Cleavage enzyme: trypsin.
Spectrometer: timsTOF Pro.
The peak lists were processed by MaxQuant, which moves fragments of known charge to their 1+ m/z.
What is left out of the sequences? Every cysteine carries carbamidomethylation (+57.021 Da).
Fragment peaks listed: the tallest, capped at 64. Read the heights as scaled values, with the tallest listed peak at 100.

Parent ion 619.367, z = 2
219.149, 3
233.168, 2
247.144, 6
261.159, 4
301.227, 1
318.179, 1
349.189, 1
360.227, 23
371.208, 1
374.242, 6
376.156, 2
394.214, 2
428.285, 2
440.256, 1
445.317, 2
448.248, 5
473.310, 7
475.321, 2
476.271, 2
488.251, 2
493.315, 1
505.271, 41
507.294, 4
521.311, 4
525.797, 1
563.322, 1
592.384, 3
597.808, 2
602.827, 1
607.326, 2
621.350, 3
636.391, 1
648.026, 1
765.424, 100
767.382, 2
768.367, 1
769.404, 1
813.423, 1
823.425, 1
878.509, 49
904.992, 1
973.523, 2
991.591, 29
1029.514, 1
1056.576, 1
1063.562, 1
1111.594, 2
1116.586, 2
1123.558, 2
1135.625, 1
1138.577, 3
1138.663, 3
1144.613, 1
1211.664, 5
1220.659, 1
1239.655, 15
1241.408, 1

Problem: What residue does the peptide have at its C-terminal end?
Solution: Arginine, written R.

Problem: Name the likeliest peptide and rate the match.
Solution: VFLIFLGSSVR (99%)

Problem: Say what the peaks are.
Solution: 219.149 (a2), 247.144 (b2), 261.159 (int. FL), 318.179 (int. FLG), 360.227 (b3), 374.242 (int. FLI), 445.317 (a4), 448.248 (y4), 473.310 (b4), 488.251 (y5-NH3), 505.271 (y5), 521.311 (int. FLIF), 765.424 (y7), 878.509 (y8), 991.591 (y9), 1138.663 (y10)

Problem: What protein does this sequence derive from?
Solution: CST complex subunit CTC1 (Ctc1, Q5SUQ9), residues 791 to 801.